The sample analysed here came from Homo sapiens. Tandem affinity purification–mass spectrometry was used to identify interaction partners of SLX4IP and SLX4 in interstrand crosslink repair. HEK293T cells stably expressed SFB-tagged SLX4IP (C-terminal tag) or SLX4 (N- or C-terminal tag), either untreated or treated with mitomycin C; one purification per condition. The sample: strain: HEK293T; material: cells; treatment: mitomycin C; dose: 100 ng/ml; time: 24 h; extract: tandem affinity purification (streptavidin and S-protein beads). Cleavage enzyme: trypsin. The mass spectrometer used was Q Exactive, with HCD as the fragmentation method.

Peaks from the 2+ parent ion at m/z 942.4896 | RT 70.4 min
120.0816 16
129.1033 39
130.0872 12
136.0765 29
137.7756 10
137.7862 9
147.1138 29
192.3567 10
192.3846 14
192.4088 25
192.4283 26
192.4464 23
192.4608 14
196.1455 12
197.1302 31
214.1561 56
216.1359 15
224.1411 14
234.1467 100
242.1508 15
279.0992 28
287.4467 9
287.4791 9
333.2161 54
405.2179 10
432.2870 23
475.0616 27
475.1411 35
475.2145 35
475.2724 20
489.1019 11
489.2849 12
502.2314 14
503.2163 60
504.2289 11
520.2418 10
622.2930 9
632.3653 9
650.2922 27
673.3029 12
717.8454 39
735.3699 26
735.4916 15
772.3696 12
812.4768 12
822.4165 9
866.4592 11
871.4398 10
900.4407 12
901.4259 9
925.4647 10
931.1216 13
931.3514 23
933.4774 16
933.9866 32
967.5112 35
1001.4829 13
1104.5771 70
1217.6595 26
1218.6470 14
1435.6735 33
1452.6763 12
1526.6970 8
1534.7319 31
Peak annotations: 234.15 is y2 | 1104.58 is y10 | 503.22 is b4-NH3 | 214.16 is a2 | 333.22 is y3 | 129.10 is y1-H2O | 717.85 is b12-H2O^2 | 967.51 is y9 | 1435.67 is b12-NH3 | 933.99 is precursor-NH3^2 | 1534.73 is b13-NH3 | 147.11 is y1 | 136.08 is Y immonium | 279.10 is int YD | 650.29 is b5-NH3 | 1217.66 is y11 | 432.29 is y4 | 120.08 is F immonium | 933.48 is precursor-H2O^2 | 242.15 is b2 | 216.14 is y2-H2O | 224.14 is b2-H2O | 502.23 is b4-H2O | 1001.48 is b8-NH3 | 130.09 is y1-NH3 | 1452.68 is b12 | 900.44 is b7-NH3 | 866.46 is y8 | 405.22 is b3 | 520.24 is b4 | 632.37 is y6
Candidate: QLYDFIHTSFAEVVSK - near certain
Modified residues: none
Precursor mass error: +9.6 ppm
Bonds covered: 12 of 15
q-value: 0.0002
Protein: DNA repair endonuclease XPF (ERCC4, Q92889)
Location: 896-911
Taxon: Homo sapiens